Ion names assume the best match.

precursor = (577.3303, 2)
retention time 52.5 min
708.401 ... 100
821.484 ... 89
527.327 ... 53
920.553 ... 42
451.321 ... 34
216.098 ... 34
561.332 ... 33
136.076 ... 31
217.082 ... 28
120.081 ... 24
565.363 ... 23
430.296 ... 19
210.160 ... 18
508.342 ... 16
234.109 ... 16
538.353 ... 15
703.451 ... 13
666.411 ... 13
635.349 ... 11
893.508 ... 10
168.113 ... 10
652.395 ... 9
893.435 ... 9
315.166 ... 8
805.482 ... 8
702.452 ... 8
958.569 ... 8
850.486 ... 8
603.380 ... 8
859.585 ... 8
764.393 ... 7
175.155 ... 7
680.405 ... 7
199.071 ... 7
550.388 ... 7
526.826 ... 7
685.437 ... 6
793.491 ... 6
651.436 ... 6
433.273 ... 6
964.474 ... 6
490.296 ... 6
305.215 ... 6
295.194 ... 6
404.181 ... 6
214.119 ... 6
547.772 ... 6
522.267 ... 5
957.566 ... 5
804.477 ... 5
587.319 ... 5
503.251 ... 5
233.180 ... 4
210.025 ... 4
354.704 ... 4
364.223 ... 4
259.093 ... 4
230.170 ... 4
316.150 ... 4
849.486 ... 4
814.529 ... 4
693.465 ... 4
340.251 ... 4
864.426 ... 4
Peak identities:
| m/z | ion |
|---|---|
| 234.109 | y2 |
| 433.273 | b1 |
| 490.296 | b2 |
| 561.332 | b3 |
| 708.401 | b4 |
| 821.484 | b5 |
| 920.553 | b6 |
| 216.098 | y2-H2O |
| 217.082 | y2-NH3 |
| 315.166 | y3-H2O |
| 316.150 | y3-NH3 |
| 680.405 | a4 |
| 793.491 | a5 |
| 214.119 | int. VN |
| 120.081 | immonium F |
| 305.215 | tag ion |
ID: (tmtpro)-QGAFLVNT
Estimated confidence: 99%
Alternative assignments: n/a
Calculated monoisotopic mass: 1152.6464 Da | Error: -0.3 ppm | Explained intensity: 47% | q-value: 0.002 | Protein: C-terminal-binding protein 1 (Ctbp1, O88712) | Organism: Mus musculus | Measured neutral mass: 1152.646 Da

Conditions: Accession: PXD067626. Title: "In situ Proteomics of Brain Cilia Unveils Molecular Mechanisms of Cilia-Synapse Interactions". Species of origin: Mus musculus. Conditions of this sample: extract: streptavidin-enriched biotinylated proteins; fraction: fraction 6. Digestion was done with trypsin. Dissociation method: HCD.